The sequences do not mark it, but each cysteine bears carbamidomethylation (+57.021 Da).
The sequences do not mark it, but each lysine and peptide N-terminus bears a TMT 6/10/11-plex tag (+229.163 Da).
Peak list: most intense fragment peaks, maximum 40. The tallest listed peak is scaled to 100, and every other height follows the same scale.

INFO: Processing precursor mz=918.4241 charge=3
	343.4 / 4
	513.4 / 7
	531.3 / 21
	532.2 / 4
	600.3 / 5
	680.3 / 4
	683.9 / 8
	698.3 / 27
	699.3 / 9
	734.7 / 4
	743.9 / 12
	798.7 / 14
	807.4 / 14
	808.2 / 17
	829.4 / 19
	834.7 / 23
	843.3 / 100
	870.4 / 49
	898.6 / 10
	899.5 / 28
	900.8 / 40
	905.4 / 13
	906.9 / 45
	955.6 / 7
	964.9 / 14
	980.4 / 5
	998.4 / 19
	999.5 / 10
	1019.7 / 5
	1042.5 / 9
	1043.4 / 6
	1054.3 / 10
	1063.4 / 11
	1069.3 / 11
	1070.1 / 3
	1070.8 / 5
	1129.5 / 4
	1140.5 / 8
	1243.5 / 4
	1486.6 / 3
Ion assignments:
  343.4 b1+
  531.3 y5+
  532.2 y5+ M+1
  600.3 y6-H3PO4+
  680.3 y6-H2O+
  698.3 y6+
  699.3 y6+ M+1
  734.7 b12-H2O++
  798.7 b13-H2O++ or b6+
  807.4 b13++ or y16-H3PO4++
  829.4 y8-H3PO4+
  843.3 b14++
  955.6 b17-H2O++
  964.9 b17++
  980.4 y9-H2O+
  998.4 y9+
  999.5 y9+ M+1
  1019.7 b18-H2O++
  1042.5 b8+ or y11-H3PO4+
  1063.4 b19-H3PO4++
  1069.3 y10+
  1129.5 b9+
  1140.5 y11+
  1243.5 b10+
First choice: LGLGLDDESNNQQAAATQS[+79.9663]PGDSR - fairly confident
Cleavages seen: 9 of 23; Source protein: Histone acetyltransferase p300 (EP300, Q09472); Species: Homo sapiens; Neutral mass: 2752.250 Da; Residues whose order the peaks leave open: G2-S9, N11-Q13, A16-T17, P20-R24

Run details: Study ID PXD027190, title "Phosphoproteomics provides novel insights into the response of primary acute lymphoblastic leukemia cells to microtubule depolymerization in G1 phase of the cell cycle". The specimen is from Homo sapiens. Digestion of the proteins employed trypsin. The instrument used was Orbitrap Fusion Lumos. Fragments were measured at unit resolution, so match them within 0.5 m/z.